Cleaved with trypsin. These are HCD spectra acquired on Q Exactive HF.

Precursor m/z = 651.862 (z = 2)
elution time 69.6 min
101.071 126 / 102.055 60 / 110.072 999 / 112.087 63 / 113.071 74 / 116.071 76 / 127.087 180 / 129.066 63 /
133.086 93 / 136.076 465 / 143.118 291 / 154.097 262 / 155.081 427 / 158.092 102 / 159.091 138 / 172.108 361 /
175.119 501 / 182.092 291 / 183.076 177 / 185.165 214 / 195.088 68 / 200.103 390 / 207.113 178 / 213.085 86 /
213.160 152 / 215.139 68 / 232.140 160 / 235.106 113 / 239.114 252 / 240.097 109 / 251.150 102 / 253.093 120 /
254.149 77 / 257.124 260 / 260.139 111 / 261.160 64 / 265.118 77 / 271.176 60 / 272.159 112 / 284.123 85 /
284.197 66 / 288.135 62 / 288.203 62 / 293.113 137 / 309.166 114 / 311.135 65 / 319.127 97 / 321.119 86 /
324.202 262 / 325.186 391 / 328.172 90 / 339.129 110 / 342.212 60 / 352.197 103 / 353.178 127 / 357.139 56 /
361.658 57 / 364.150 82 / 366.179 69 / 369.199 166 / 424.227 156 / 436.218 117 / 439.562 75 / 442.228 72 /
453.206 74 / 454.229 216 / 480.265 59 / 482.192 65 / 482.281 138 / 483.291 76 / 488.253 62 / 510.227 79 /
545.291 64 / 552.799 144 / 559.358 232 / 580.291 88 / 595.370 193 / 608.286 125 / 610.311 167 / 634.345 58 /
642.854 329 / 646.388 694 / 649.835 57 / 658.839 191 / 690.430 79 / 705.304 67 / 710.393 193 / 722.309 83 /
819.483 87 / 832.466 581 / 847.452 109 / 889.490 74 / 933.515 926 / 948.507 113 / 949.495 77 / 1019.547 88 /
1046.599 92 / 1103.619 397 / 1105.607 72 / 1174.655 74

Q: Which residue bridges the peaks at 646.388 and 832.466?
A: Delta = 186.078; match: tryptophan (W) (residue mass 186.079).

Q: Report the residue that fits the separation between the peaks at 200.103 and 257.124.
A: Observed difference: 57.021. Matching residue: glycine (G). Residue mass: 57.021.

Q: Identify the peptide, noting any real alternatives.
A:
* QAGITWSGTLLR (confident, 99%)

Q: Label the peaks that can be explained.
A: 101.071 [a(1)+]; 112.087 [Imm-R-NH3]; 158.092 [y(1)-NH3+]; 159.091 [Imm-W]; 172.108 [a(2)+]; 175.119 [y(1)+]; 182.092 [b(2)-H2O+]; 183.076 [b(2)-NH3+]; 200.103 [b(2)+]; 239.114 [b(3)-H2O+]; 240.097 [b(3)-NH3+]; 254.149 [internal GIT-H2O]; 257.124 [b(3)+]; 271.176 [y(2)-NH3+]; 272.159 [internal GIT]; 288.203 [y(2)+]; 352.197 [b(4)-H2O+]; 353.178 [b(4)-NH3+]; 454.229 [b(5)-NH3+]; 488.253 [internal ITWS]; 559.358 [y(5)+]; 642.854 [parent-H2O++]; 646.388 [y(6)+]; 832.466 [y(7)+]; 933.515 [y(8)+]; 1046.599 [y(9)+]; 1103.619 [y(10)+]; 1174.655 [y(11)+]

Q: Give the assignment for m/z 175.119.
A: Peak at m/z 175.119, assigned y(1)+: the last residue (R), charge 1+.

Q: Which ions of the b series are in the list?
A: b2 and b3.